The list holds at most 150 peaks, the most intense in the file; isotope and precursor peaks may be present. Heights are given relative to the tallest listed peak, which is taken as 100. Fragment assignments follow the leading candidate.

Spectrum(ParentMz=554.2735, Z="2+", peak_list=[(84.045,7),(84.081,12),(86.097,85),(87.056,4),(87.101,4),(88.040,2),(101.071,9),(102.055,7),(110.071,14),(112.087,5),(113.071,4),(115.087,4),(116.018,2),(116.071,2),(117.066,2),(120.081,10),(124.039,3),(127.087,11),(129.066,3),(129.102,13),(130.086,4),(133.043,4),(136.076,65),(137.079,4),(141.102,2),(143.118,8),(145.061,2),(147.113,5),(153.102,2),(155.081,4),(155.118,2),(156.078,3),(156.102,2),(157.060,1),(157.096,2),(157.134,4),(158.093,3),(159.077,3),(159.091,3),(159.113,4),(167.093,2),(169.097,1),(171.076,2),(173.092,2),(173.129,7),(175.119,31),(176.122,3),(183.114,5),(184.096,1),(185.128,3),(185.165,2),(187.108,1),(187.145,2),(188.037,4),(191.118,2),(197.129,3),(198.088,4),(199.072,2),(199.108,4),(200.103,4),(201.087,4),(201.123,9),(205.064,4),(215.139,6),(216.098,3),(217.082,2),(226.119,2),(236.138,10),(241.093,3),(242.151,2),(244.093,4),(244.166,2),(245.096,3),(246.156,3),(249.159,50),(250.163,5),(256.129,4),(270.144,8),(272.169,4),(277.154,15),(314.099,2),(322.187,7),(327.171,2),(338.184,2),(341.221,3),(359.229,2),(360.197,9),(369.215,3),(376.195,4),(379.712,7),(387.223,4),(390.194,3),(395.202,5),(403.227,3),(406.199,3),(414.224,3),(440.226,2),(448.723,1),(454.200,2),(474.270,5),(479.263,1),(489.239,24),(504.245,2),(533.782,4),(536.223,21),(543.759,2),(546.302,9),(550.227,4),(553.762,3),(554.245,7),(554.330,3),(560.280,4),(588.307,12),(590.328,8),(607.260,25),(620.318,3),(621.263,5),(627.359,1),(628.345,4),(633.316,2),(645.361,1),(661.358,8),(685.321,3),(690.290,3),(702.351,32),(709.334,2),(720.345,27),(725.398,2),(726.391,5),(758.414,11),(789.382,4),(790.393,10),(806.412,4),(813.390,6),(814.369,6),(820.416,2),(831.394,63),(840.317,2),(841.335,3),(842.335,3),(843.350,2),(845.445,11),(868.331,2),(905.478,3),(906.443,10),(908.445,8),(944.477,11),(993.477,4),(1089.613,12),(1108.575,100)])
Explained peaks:
175.119 y(1) +R
360.197 y(3) +AN
489.239 y(4) +E
588.307 y(5) +V
702.351 y(6) +N
831.394 y(7) +E
944.477 y(8) +L
277.154 b(2) +YL
406.199 b(3) +E
158.093 y(1)-NH3
685.321 y(6)-NH3
813.390 y(7)-H2O
814.369 y(7)-NH3
249.159 a(2)
173.092 EA-CO internal
201.087 EA internal
216.098 EN-CO internal
244.093 EN internal
84.045 imm(E-H2O)
86.097 imm(L/I)
87.056 imm(N)
102.055 imm(E)
112.087 imm(R-NH3)
136.076 imm(Y)
87.101 imm(L/I) iso1
137.079 imm(Y) iso1
176.122 y(1) iso1
250.163 a(2) iso1
Interpretation: YLENVEANR, very strong
Modified residues: none | Precursor error: -2.9 ppm | Share of listed intensity explained: 42% | Bond coverage: 7 of 8 | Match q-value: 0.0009 | Protein's organism: Pseudomonas aeruginosa | Neutral mass: 1106.532 Da | Residues the ladder does not order: A7-N8

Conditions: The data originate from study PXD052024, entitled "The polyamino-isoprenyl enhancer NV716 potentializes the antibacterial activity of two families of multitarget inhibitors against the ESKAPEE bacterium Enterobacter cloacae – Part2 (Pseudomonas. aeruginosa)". Organism: Pseudomonas aeruginosa BWHPSA046. Lysate (1 mg/mL) incubated with CyC32yne 200 µM or DMSO overnight; click reaction with desthiobiotin-PEG3-azide; acetone precipitation; streptavidin enrichment; in-gel trypsin digestion; nanoLC-MS/MS on Q Exactive Plus (HCD). Recorded for this sample: strain: PAO1; material: total cell lysate; extract: streptavidin enrichment of desthiobiotin-clicked proteins. The digesting enzyme was trypsin. Data acquired on Q Exactive Plus. The peak lists were processed by MaxQuant, which moves fragments of known charge to their 1+ m/z.